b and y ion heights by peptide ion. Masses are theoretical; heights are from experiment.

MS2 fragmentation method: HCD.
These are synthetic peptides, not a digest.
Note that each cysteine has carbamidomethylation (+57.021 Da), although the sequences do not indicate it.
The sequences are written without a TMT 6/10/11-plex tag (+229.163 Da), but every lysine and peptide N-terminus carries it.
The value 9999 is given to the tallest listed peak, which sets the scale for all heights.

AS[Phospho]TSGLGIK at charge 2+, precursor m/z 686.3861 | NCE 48
716.487/900(y5) 659.465/1100(y4) 546.381/4099(y3) 489.360/2099(y2) 376.276/9999(y1) 301.207/7299(b1)

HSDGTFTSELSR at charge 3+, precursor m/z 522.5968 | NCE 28
997.495/400(y9) 940.473/200(y8) 874.426/1400(b6) 839.426/3100(y7) 727.357/5000(b5) 692.357/9999(y6)
626.310/1800(b4) 596.278/300(b9++) 591.310/9599(y5) 569.288/1200(b3) 504.278/3501(y4) 488.240/1700(b7++)
470.740/300(y8++) 454.261/400(b2) 437.716/1800(b6++) 420.217/600(y7++) 375.235/2500(y3) 367.229/800(b1)
364.182/4599(b5++) 346.682/900(y6++) 313.658/2300(b4++) 296.158/400(y5++) 285.148/1700(b3++) 262.151/900(y2)
227.634/200(b2++) 184.118/200(b1++) 175.119/1600(y1)

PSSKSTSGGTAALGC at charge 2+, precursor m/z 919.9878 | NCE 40
1419.784/400(b11) 1348.747/500(b10) 1247.700/400(b9) 858.545/400(b4) 802.456/600(b13++) 745.914/4599(b12++)
710.396/9301(b11++) 674.877/9999(b10++) 624.353/3200(b9++) 595.843/700(b8++) 567.332/700(b7++) 501.287/700(b3)
414.255/600(b2) 349.154/600(y3) 236.070/4699(y2) 179.048/4499(y1)

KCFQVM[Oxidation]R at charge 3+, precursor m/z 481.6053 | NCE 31
634.848/3332(b6++) 561.331/9330(b5++) 511.797/9999(b4++) 447.767/2666(b3++) 374.233/1999(b2++) 294.218/1999(b1++)
175.119/6664(y1)

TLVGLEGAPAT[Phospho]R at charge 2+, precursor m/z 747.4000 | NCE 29
1138.667/1100(b10) 970.577/8798(b8) 951.430/1200(y9) 899.540/3200(b7) 842.518/5800(b6) 713.476/3501(b5)
652.281/1800(y6) 600.392/2900(b4) 543.370/7201(b3) 524.223/2700(y4) 444.302/6401(b2) 356.133/400(y2)
331.218/6298(b1) 175.119/9999(y1)

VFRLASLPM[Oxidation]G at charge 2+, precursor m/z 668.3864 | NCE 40
1016.645/3403(b7) 903.561/5317(b6) 816.529/1064(b5) 745.492/638(b4) 632.408/1489(b3) 557.353/5532(b8++)
508.826/4892(b7++) 476.307/2127(b2) 452.284/8085(b6++) 408.768/1915(b5++) 329.239/5107(b1) 320.127/9999(y3)
223.075/4467(y2)

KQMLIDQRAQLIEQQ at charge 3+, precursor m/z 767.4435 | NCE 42
1454.796/200(y12) 1187.722/2700(b6) 1113.601/1300(y9) 1072.695/500(b5) 1013.598/500(b13++) 985.543/500(y8)
959.611/1200(b4) 949.077/300(b12++) 892.534/1000(b11++) 846.527/900(b3) 835.992/2700(b10++) 771.963/1100(b9++)
736.445/800(b8++) 715.487/1300(b2) 658.394/1700(b7++) 594.365/9999(b6++) 587.428/2800(b1) 536.851/2900(b5++)
480.309/4699(b4++) 423.767/6401(b3++) 358.247/6000(b2++) 294.218/2199(b1++) 275.135/600(y2) 147.076/6801(y1)

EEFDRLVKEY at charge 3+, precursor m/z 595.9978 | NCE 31
880.534/3000(y5) 767.450/2199(y4) 750.351/6298(b4) 714.390/1700(y9++) 668.382/3701(y3) 649.869/2700(y8++)
635.324/1300(b3) 576.335/1000(y7++) 518.821/9999(y6++) 488.255/2400(b2) 453.730/3601(b5++) 359.213/800(b1)
182.081/500(y1)